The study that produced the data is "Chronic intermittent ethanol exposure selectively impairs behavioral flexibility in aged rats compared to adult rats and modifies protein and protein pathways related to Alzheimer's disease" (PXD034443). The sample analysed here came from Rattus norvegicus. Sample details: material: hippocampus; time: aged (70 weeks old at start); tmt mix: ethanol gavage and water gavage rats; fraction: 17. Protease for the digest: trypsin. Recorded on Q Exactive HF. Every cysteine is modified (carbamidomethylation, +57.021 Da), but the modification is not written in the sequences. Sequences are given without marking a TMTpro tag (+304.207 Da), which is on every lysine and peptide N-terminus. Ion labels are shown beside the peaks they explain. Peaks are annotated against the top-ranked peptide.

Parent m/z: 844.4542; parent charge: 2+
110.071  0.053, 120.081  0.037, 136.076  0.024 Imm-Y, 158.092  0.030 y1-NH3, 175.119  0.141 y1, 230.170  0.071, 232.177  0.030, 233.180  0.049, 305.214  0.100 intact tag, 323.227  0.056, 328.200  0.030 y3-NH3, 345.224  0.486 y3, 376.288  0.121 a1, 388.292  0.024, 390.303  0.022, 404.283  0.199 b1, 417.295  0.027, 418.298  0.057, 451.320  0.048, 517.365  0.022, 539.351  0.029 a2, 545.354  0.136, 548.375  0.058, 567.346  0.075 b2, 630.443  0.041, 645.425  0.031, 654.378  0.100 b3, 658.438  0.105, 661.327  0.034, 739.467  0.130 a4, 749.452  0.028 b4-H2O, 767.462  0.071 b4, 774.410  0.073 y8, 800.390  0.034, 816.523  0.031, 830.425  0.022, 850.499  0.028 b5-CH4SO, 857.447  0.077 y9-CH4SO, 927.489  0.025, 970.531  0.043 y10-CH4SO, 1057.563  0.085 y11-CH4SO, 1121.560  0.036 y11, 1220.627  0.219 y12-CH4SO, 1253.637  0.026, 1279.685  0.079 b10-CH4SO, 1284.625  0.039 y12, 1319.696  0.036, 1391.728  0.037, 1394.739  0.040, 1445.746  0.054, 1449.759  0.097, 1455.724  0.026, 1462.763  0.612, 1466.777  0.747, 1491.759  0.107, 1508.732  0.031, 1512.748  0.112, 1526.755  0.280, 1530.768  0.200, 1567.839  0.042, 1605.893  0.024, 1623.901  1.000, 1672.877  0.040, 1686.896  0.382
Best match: VYSIM[Oxidation]GGSIDGLR
Est. probability: 0.99
PTMs: oxidation on M5
Chemical formula: C67[13C]7H123N17[15N]2O23S
Monoisotopic mass: 1686.8935 Da
Explained intensity: 31%
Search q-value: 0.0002
Observed mass: 1686.894 Da
Residues the ladder does not order: G6-D10, G11-L12